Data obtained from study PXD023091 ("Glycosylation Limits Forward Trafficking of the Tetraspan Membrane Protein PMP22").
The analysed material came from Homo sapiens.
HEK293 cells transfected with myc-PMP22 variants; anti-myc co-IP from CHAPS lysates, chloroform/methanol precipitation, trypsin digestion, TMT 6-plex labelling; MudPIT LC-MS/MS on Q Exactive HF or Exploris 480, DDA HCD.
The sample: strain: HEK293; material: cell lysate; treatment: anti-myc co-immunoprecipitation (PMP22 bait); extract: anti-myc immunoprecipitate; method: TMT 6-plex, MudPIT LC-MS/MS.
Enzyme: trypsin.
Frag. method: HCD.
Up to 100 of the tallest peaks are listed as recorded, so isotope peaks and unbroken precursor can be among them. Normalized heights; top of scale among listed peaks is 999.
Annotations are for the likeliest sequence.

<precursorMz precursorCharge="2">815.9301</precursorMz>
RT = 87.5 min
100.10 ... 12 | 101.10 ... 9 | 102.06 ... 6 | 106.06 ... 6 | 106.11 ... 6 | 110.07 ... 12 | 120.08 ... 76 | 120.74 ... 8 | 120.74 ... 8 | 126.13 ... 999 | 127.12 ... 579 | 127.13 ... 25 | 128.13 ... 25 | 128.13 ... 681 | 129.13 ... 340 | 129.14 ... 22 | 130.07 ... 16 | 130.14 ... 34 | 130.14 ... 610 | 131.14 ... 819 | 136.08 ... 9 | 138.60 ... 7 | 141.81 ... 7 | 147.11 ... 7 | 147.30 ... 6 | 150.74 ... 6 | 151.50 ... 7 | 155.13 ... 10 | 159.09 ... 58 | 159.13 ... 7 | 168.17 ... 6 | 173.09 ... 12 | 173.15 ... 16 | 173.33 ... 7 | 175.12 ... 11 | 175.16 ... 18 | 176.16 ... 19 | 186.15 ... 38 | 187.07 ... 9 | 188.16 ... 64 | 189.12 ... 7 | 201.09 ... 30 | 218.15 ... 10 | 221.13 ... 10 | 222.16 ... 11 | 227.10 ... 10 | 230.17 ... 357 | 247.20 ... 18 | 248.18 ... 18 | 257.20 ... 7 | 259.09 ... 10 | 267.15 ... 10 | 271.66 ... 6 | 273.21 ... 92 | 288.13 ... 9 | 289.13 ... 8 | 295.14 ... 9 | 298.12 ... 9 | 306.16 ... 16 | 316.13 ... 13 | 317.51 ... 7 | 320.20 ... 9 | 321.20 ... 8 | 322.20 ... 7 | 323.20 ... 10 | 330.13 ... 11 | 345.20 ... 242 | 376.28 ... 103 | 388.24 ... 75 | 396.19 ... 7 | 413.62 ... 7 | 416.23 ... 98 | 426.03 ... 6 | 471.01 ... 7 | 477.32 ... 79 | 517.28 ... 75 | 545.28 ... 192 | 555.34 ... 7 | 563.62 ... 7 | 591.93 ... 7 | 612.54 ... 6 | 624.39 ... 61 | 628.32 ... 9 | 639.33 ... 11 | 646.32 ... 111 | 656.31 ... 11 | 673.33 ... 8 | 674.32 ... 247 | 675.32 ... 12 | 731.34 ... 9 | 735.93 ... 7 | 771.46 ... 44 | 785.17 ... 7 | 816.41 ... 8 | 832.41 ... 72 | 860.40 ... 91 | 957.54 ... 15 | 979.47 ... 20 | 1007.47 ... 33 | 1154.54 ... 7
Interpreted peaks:
y1 +K(tmt)	376.28
y2 +T	477.32
y3 +F	624.39
y4 +F	771.46
y5 +W	957.54
b1 +(tmt)-D	345.20
b2 +A	416.23
b3 +E	545.28
b4 +E	674.32
b5 +W	860.40
b6 +F	1007.47
b7 +F	1154.54
b4-H2O	656.31
a2	388.24
a3	517.28
a4	646.32
a5	832.41
a6	979.47
AE-CO internal	173.09
AE internal	201.09
EE internal	259.09
FF-CO internal	267.15
EW-CO internal	288.13
FF internal	295.14
EW-H2O internal	298.12
EW internal	316.13
AEE internal	330.13
FFT internal	396.19
imm E	102.06
imm F	120.08
imm W	159.09
cleaved tag	230.17
reporter	126.13
reporter	127.12
reporter	127.13
reporter	128.13
reporter	128.13
reporter	129.13
reporter	129.14
reporter	130.14
reporter	130.14
reporter	131.14
b4 iso1	675.32
Putative peptide: (tmt)-DAEEWFFTK(tmt) (99%)
Modifications: a TMT 6/10/11-plex tag on the N-terminus and a TMT 6/10/11-plex tag on K9; Molecular formula: C72[13C]8H113N13[15N]2O21; Theoretical neutral mass: 1629.8445 Da; Error: +0.7 ppm; Bonds covered: 8 of 8; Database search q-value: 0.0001; Residues the ladder does not order: none